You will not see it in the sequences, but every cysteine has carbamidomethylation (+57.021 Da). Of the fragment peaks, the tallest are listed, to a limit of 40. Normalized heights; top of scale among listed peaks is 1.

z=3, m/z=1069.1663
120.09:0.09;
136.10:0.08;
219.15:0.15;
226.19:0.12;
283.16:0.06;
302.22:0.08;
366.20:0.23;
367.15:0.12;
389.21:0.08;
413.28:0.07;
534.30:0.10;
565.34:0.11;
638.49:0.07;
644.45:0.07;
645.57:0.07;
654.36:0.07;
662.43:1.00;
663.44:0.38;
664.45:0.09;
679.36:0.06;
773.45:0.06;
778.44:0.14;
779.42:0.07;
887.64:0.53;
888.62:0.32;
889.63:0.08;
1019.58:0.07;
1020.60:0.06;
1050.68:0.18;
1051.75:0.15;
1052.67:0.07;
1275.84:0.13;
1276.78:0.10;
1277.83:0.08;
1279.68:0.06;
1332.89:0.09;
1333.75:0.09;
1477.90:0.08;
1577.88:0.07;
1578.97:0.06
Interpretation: M[Oxidation]AFPSEVGPSPYYSVTGSGPQYPQPPTGYK (0.90)
Mods: oxidation on M1 | Monoisotopic mass: 3204.4750 Da | Cleavages seen: 13 of 29 | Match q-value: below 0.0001 | From protein: Zinc finger (CCCH type) motif-containing protein (TGME49_268570, S8GIG3) | Species: Toxoplasma gondii | Observed mass: 3204.477 Da | Order taken from the database: M1-A2, P4-E6, G8-S10, P11-Y12, Y13-V15, T16-S18, P20-Q21, P23-Q24, P26-K30
Ion assignments: 136.10: Imm-Y | 219.15: b2 | 283.16: y5^2 | 366.20: b3 | 565.34: y5 | 638.49: y11^2 | 644.45: y6-18 | 662.43: y6 | 663.44: y6 13C | 679.36: b6 | 773.45: y7-17 | 778.44: b7 | 779.42: b7 13C | 887.64: y8 | 888.62: y8 13C | 1019.58: b10 | 1020.60: b10 13C | 1050.68: y9 | 1051.75: y9 13C | 1275.84: y11 | 1276.78: y11 13C | 1279.68: b12 | 1332.89: y12 | 1333.75: y12 13C | 1577.88: y15 | 1578.97: y15 13C

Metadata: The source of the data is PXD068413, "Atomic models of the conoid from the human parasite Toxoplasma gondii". Taxon: Toxoplasma gondii. The protease here was trypsin. These spectra were measured on Orbitrap Eclipse. Fragment masses are of low resolution, good to about 0.5 m/z.